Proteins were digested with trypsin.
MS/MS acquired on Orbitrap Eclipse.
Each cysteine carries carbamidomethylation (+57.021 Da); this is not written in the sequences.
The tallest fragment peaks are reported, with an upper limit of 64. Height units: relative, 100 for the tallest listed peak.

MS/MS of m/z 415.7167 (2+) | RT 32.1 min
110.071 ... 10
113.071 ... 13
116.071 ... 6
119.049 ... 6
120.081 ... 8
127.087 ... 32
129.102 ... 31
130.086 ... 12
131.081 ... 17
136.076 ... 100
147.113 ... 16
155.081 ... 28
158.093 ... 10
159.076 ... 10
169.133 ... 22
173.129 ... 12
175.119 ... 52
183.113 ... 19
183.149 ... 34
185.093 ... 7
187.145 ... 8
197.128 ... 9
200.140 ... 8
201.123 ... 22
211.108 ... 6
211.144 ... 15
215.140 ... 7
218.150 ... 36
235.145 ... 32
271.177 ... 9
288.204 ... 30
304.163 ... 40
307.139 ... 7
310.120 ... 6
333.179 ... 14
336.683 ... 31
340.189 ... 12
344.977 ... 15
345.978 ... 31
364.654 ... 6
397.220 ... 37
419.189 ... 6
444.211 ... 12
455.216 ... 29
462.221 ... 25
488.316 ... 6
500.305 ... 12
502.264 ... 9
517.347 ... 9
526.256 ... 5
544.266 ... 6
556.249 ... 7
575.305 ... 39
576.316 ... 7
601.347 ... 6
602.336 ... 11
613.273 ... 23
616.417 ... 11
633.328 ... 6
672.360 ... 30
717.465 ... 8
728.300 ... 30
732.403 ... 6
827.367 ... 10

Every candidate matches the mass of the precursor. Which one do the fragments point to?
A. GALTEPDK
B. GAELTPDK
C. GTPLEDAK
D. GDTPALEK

(C)

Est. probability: 99%
Peak annotations:
129.10: y1-H2O
130.09: y1-NH3
131.08: a2
147.11: y1
159.08: b2
200.14: y2-H2O
201.12: y2-NH3
218.15: y2
333.18: y3
336.68: y6^2
340.19: PLE internal
444.21: y4-H2O
455.22: PLED internal
462.22: y4
575.31: y5
613.27: b6
672.36: y6
Further peaks fit a co-eluting peptide: YVGPVDGHDER (3+, m/z 415.20): y1 175.12, y2 304.16, y3 419.19, y4 556.25, y6 728.30, y7 827.37